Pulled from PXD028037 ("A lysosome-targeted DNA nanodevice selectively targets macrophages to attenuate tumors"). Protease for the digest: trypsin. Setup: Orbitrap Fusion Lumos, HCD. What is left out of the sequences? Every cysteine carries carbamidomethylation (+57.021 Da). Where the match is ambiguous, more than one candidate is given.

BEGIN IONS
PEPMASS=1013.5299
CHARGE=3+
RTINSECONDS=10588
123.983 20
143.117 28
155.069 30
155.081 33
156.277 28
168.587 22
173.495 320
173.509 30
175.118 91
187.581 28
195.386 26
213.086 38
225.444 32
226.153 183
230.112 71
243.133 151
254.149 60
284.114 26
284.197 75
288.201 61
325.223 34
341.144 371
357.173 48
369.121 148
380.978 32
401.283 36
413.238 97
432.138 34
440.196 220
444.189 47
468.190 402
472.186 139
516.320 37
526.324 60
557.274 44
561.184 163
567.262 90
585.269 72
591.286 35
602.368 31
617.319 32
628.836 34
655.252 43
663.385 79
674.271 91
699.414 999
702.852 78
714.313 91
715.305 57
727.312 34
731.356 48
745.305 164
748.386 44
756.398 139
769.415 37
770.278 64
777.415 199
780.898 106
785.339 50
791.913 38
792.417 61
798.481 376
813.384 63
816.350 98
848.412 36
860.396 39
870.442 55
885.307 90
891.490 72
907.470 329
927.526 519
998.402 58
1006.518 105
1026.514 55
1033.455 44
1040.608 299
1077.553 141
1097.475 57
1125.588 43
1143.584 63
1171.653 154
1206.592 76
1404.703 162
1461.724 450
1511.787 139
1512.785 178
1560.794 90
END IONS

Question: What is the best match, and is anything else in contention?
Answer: GILEINETSSVLEAAPDQMIEVPNSIIR
Assignment confidence: very high

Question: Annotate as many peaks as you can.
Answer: y6 699.414 | y8 927.526 | y7 798.481 | internal-PDQ 341.144 | y9 1040.608 | y13 isotope 1512.785 | y10 1171.653 | y13 1511.787 | y13²⁺ 756.398 | internal-PDQM 472.186 | b4 413.238 | y1 175.118 | internal-PDQMIE 714.313 | b3 284.197 | internal-PDQMI 585.269 | b11 1143.584 | y2 288.201 | y14²⁺ isotope 792.417 | b5 526.324 | b8 870.442 | b10-H2O 1026.514 | b11-H2O 1125.588 | y14²⁺ 791.913 | b7 769.415 | y3 401.283 | y5 602.368 | a2 143.117

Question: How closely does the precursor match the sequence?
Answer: Computed m/z 1013.5287, giving +1.2 ppm error.